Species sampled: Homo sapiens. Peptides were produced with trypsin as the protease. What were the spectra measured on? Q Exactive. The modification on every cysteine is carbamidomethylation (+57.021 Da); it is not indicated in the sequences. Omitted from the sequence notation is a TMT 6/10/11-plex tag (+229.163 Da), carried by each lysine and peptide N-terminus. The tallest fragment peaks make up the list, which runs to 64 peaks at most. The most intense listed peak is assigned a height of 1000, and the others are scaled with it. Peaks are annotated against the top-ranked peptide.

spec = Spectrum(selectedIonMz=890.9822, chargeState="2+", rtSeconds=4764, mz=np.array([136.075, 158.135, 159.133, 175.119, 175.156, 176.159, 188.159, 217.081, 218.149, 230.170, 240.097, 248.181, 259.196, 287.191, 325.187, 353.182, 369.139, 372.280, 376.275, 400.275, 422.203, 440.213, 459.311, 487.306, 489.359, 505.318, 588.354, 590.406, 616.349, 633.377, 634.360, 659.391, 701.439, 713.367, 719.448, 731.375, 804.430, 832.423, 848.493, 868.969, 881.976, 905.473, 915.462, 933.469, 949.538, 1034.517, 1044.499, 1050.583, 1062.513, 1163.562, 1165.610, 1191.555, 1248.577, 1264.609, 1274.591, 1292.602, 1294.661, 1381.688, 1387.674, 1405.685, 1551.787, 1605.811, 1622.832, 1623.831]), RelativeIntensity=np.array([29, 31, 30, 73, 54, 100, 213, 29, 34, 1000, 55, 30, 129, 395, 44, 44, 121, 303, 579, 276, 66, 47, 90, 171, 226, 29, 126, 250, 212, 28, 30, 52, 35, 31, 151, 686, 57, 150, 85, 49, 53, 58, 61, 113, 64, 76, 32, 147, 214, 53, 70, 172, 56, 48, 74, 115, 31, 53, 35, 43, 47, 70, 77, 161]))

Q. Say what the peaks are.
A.
| m/z | ion |
|---|---|
| 217.081 | internal-SE |
| 230.170 | tag ion |
| 259.196 | a1 |
| 287.191 | b1 |
| 372.280 | a2 |
| 376.275 | y1 |
| 400.275 | b2 |
| 459.311 | a3 |
| 487.306 | b3 |
| 489.359 | y2 |
| 588.354 | a4 |
| 590.406 | y3 |
| 616.349 | b4 |
| 701.439 | y4-H2O |
| 713.367 | b5-H2O |
| 719.448 | y4 |
| 731.375 | b5 |
| 804.430 | a6 |
| 832.423 | b6 |
| 848.493 | y5 |
| 881.976 | precursor-H2O^2 |
| 905.473 | a7 |
| 915.462 | b7-H2O |
| 933.469 | b7 |
| 949.538 | y6 |
| 1034.517 | a8 |
| 1044.499 | b8-H2O |
| 1050.583 | y7 |
| 1062.513 | b8 |
| 1163.562 | a9 |
| 1165.610 | y8 |
| 1191.555 | b9 |
| 1264.609 | a10 |
| 1274.591 | b10-H2O |
| 1292.602 | b10 |
| 1294.661 | y9 |
| 1381.688 | y10 |
| 1387.674 | b11-H2O |
| 1405.685 | b11 |

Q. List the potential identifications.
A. GLSEDTTEETLK, 0.99